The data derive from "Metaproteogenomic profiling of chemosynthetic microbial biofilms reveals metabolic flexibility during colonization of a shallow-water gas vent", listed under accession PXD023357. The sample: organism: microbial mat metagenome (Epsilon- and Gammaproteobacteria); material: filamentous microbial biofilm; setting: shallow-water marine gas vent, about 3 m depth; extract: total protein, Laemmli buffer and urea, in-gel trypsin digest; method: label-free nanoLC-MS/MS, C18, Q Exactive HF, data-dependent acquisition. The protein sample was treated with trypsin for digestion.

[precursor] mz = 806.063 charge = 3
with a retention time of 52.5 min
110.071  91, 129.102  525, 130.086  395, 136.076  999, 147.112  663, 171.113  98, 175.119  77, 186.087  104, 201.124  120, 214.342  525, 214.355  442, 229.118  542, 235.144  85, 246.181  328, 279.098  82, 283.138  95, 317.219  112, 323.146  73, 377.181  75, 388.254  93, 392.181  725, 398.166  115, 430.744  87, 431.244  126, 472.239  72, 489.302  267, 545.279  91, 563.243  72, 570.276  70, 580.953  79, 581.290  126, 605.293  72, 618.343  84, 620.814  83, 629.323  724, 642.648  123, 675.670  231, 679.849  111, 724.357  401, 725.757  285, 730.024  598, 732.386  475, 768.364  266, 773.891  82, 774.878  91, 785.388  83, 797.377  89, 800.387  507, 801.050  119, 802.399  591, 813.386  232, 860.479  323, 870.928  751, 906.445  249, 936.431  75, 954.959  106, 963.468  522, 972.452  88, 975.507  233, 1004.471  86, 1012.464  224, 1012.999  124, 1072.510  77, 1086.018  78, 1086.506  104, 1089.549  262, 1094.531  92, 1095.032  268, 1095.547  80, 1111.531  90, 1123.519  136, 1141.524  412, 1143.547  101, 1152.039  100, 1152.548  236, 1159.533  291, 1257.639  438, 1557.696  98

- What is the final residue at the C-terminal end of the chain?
  K = lysine.

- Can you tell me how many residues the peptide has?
  23 residues in total.

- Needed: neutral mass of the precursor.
  Taking the proton mass 1.00728 off the m/z and then multiplying by 3 gives 2415.167 Da.

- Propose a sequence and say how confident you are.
  IDYVNAHGTSTPANDKNETAAVK [0.99]

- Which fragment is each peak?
  * 147.112 = y1
* 246.181 = y2
* 317.219 = y3
* 388.254 = y4
* 489.302 = y5
* 618.343 = y6
* 732.386 = y7
* 860.479 = y8
* 430.744 = y8++
* 975.507 = y9
* 1089.549 = y10
* 545.279 = y10++
* 1257.639 = y12
* 629.323 = y12++
* 679.849 = y13++
* 773.891 = y15++
* 802.399 = y16++
* 870.928 = y17++
* 906.445 = y18++
* 963.468 = y19++
* 1012.999 = y20++
* 675.670 = y20+++
* 1094.531 = y21++
* 730.024 = y21+++
* 1152.039 = y22++
* 768.364 = y22+++
* 229.118 = b2
* 392.181 = b3
* 605.293 = b5
* 813.386 = b7
* 1159.533 = b11
* 129.102 = y1-H2O
* 130.086 = y1-NH3
* 620.814 = y12-NH3++
* 954.959 = y19-NH3++
* 1141.524 = b11-H2O
* 201.124 = a2
* 785.388 = a7
* 800.387 = precursor-NH3+++
* 171.113 = int AV
* 186.087 = int NA
* 279.098 = int DY
* 283.138 = int PAN
* 323.146 = int NAH
* 377.181 = int YVN
* 398.166 = int PAND
* 110.071 = imm(H)
* 136.076 = imm(Y)
* 1152.548 = y22++ M+1